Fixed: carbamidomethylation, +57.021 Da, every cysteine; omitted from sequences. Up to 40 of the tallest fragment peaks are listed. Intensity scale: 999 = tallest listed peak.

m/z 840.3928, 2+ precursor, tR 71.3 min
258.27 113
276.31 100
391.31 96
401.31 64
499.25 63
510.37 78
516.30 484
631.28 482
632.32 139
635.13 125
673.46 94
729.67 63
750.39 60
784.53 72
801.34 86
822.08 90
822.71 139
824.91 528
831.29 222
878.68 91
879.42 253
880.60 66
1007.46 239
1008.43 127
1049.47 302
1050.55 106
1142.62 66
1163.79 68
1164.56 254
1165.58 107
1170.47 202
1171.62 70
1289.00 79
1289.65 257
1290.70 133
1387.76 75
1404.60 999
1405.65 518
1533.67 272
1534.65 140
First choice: R(+6)DEDDLEQYLDEK(+6) [0.55]
Fragment annotation:
401.31  y6++
510.37  y4+
673.46  y5+
750.39  b6+
784.53  y6-NH3+
801.34  y6+
831.29  p-H2O++
879.42  b7+
880.60  b7+ isotope
1007.46  b8+
1008.43  b8+ isotope
1142.62  a9+
1170.47  b9+
1171.62  b9+ isotope

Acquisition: The sample was sourced from Saccharomyces cerevisiae. The study looks for older proteins that are asymmetrically kept by budding yeast mother cells during division. Cells were synchronized in G1 with alpha-factor mating pheromone, then grown through one cycle while newly made proteins were labelled with a stable isotope amino acid. Mother and daughter cells were then separated and analysed in three datasets, each split into fractions. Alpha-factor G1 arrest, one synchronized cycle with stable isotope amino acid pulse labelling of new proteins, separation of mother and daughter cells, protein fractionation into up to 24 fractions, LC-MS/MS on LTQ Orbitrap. Digestion: trypsin. What were the spectra measured on? LTQ Orbitrap. Fragment m/z values are accurate only to about 0.5.